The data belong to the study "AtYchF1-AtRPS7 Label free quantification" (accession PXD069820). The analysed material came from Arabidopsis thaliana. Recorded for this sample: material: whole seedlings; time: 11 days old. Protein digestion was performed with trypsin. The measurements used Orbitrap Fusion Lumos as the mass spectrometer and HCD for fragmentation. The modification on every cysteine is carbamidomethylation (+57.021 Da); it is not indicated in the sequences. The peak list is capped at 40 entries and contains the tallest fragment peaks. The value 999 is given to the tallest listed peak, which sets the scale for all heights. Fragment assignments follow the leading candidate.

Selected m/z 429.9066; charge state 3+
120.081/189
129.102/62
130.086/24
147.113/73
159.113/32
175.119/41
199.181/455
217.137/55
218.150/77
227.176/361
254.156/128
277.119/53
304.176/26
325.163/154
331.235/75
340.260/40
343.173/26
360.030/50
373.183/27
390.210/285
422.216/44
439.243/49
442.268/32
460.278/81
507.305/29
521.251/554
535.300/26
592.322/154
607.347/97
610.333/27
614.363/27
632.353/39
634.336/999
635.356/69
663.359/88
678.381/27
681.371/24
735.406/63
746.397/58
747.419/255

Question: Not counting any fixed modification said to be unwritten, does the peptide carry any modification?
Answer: No.

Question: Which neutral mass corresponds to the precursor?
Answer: Take the m/z, subtract 1.00728, multiply what remains by 3, and you get 1286.698 Da.

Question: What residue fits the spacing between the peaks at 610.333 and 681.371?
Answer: Difference 71.038, in line with alanine (A) (residue mass 71.037).

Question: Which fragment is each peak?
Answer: 147.113 y1; 218.150 y2; 331.235 y3; 460.278 y4; 607.347 y5; 304.176 y5(2+); 678.381 y6; 735.406 y7; 343.173 b3; 610.333 b6; 681.371 b7; 129.102 y1-H2O; 130.086 y1-NH3; 442.268 y4-H2O; 325.163 b3-H2O; 422.216 b4-H2O; 535.300 b5-H2O; 592.322 b6-H2O; 663.359 b7-H2O; 120.081 immonium F

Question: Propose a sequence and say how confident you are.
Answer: EGRPIGAFELAK
Confidence: 0.99

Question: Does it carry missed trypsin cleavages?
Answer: There are none.

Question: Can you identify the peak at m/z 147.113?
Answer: The signal at m/z 147.113 corresponds to y1, namely the last residue (K), charge 1+.